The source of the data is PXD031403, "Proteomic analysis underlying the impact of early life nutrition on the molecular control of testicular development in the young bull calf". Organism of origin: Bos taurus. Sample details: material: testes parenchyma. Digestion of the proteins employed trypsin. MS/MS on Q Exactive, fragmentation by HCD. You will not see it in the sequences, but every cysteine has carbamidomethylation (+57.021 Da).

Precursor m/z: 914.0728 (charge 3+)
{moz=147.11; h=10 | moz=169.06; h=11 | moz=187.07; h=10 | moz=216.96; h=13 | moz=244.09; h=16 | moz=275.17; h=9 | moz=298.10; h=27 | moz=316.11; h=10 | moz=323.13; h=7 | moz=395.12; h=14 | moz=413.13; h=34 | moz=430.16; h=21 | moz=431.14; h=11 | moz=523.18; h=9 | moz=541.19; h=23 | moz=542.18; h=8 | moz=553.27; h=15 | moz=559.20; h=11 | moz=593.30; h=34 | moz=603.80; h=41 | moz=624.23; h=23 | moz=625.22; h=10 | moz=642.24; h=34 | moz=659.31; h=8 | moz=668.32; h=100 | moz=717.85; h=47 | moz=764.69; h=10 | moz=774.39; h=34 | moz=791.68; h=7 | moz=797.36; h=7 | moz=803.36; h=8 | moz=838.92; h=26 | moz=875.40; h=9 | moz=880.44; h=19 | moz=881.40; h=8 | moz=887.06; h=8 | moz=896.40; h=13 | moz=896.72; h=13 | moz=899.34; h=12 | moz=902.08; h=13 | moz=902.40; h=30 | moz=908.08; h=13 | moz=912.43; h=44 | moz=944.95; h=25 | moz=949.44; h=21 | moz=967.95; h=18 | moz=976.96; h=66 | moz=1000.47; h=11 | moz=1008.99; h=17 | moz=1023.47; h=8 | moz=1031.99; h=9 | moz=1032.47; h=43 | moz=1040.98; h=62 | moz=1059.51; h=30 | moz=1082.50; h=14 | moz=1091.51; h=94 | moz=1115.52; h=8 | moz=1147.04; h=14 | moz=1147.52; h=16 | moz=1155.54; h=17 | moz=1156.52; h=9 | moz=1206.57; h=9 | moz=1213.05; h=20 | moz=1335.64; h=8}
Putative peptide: EGEDQTQEM[Oxidation]ELVETRPSGDGNFQK 0.99
Modified residues: oxidation on M9
Molecular formula: C111H174N32O47S
Monoisotopic mass: 2739.1930 Da
Mass error: +1.3 ppm
Share of listed intensity explained: 79%
Bonds covered: 17 of 23
Stretches of unproven order: E1-G2, P16-D19, G20-F22
Ions assigned: y12^2 668.32, y19^2 1091.51, y17^2 976.96, y18^2 1040.98, y13^2 717.85, y16^2 912.43, y18-NH3^2 1032.47, y11^2 603.80, y5 593.30, b4-H2O 413.13, y14^2 774.39, b6-H2O 642.24, y19-CH4SO^2 1059.51, b3-H2O 298.10, y15^2 838.92, y17-CH4SO^2 944.95, b5-H2O 541.19, y9 949.44, GEDQ internal 430.16, y21^2 1213.05, y16-CH4SO^2 880.44, y17-H2O^2 967.95, y20^2 1155.54, y18-CH4SO^2 1008.99, DQ internal 244.09, y10^2 553.27, y19-H2O^2 1082.50, prec-H2O^3 908.08, b8-H2O 899.34, b5 559.20, b4 431.14, b2-H2O 169.06, y1 147.11, b2 187.07, b3 316.11, y2 275.17, y18-H2O^2 1031.99, y12-H2O^2 659.31, y12 1335.64